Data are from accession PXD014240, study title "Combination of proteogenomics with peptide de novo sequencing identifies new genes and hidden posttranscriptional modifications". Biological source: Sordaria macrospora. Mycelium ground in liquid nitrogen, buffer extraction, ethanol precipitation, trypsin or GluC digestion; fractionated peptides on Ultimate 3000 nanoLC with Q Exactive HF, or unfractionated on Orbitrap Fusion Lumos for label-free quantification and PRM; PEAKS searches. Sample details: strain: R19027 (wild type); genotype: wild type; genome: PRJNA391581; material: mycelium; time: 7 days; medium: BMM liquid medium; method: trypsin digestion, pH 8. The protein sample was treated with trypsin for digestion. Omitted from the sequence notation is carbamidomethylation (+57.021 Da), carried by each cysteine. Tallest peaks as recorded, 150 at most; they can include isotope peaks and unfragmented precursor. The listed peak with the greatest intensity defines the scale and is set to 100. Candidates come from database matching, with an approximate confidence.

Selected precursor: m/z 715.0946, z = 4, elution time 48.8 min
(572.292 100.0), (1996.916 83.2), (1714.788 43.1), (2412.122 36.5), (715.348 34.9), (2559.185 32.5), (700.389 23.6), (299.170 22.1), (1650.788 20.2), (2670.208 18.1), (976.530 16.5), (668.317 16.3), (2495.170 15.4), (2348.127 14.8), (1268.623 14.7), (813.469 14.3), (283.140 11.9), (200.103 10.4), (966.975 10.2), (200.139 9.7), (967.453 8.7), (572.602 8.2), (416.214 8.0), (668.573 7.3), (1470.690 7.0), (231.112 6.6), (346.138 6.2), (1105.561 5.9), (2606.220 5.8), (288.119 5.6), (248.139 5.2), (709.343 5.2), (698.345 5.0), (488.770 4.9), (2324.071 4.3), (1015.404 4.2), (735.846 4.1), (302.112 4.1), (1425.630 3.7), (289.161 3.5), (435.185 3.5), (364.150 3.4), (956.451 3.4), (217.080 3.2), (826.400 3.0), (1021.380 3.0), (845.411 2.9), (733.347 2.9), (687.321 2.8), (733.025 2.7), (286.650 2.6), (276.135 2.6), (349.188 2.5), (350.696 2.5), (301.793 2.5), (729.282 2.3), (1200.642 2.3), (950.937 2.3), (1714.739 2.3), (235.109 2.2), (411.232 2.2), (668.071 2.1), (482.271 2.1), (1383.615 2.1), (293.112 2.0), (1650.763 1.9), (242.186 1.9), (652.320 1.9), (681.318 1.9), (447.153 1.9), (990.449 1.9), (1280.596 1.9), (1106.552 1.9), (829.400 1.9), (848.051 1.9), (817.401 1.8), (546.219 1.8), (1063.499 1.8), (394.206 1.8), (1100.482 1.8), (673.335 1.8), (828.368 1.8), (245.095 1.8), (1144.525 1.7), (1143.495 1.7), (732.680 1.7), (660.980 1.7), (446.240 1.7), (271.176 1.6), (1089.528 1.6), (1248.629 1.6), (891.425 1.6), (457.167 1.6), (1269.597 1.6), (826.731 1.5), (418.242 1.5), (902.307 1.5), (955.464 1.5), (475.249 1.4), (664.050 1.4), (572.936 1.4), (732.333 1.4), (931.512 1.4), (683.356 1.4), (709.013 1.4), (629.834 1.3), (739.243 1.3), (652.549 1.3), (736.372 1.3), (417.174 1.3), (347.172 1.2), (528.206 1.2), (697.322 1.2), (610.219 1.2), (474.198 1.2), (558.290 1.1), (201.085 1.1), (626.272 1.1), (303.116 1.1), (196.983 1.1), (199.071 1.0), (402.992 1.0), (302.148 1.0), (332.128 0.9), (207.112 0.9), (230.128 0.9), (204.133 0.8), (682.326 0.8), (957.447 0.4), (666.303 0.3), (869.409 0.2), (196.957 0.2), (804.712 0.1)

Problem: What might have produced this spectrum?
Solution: VAQFSEAKPGQPM(ox)SDYEYLKPWGGR - very strong

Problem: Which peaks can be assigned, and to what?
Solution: {"199.071": "int(SE-H2O)", "200.103": "int(AQ)", "200.139": "int(AK)", "201.085": "int(EA)", "207.112": "int(FS-CO)", "217.080": "int(SE)", "235.109": "int(FS)", "242.186": "int(LK)", "245.095": "int(PM(ox))", "248.139": "int(QF-CO)", "271.176": "a3", "276.135": "int(QF)", "283.140": "int(PGQ)", "286.650": "y5²⁺", "288.119": "int(SEA)", "289.161": "y3", "293.112": "int(YE)", "299.170": "b3", "332.128": "int(PM(ox)S)", "346.138": "int(FSE-H2O)", "347.172": "int(AQF)", "350.696": "y6²⁺", "364.150": "int(FSE)", "411.232": "int(KPGQ)", "416.214": "int(SEAK)", "418.242": "a4", "435.185": "int(FSEA)", "446.240": "b4", "447.153": "int(PM(ox)SD)", "488.770": "y8²⁺", "572.292": "y5", "610.219": "int(PM(ox)SDY)", "666.303": "y17³⁺", "683.356": "y6-NH3", "700.389": "y6", "709.013": "y18³⁺", "732.680": "y19³⁺", "733.347": "b7", "735.846": "y12²⁺", "804.712": "y21³⁺", "813.469": "y7", "976.530": "y8", "990.449": "y17-NH3²⁺", "1089.528": "y19-H2O²⁺", "1105.561": "y9", "1268.623": "y10", "1470.690": "y12", "1650.788": "y14-CH4SO", "1714.788": "y14", "1996.916": "y17", "2348.127": "y21-CH4SO", "2412.122": "y21", "2559.185": "y22", "2670.208": "y23-NH3"}

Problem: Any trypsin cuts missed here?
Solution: It has none.